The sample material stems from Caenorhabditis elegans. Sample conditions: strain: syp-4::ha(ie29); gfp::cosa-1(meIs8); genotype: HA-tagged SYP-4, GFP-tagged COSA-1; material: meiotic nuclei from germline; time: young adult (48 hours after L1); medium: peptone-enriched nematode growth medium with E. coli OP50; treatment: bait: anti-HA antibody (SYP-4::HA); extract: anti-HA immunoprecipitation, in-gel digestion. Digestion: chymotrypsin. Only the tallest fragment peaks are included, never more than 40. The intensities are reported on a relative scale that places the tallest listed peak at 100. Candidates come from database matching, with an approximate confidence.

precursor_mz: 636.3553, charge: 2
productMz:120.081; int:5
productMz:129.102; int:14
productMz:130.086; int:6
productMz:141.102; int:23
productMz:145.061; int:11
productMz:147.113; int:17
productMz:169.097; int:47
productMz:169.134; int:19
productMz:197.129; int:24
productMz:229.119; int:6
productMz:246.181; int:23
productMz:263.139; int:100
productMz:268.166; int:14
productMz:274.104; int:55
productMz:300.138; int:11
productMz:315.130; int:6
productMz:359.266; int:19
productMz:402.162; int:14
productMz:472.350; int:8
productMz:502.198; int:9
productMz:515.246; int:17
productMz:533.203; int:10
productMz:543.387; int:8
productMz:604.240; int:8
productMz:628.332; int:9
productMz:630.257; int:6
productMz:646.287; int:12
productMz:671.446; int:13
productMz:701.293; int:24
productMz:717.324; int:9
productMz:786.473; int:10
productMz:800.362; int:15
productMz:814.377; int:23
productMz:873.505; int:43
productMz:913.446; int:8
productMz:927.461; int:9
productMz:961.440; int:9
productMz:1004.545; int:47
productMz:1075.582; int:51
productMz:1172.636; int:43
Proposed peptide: VPAMSDQAIIVK
Assignment confidence: confident
Next best: none in contention
Elemental formula: C56H98N14O17S
Mass error: +0.4 ppm
Matched intensity: 62%
Bond coverage: 11 of 11
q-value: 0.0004
Observed mass: 1270.696 Da
Specificity: one end was not made by the enzyme
Assignments:
129.102	y1-H2O
130.086	y1-NH3
141.102	internal-PA-CO
147.113	y1
169.097	internal-PA
169.134	a2
197.129	b2
246.181	y2
268.166	b3
300.138	internal-PAM
315.130	internal-DQA
359.266	y3
402.162	internal-SDQA
472.350	y4
502.198	internal-PAMSD
543.387	y5
630.257	internal-PAMSDQ
671.446	y6
786.473	y7
800.362	b8
873.505	y8
913.446	b9
1004.545	y9
1075.582	y10
1172.636	y11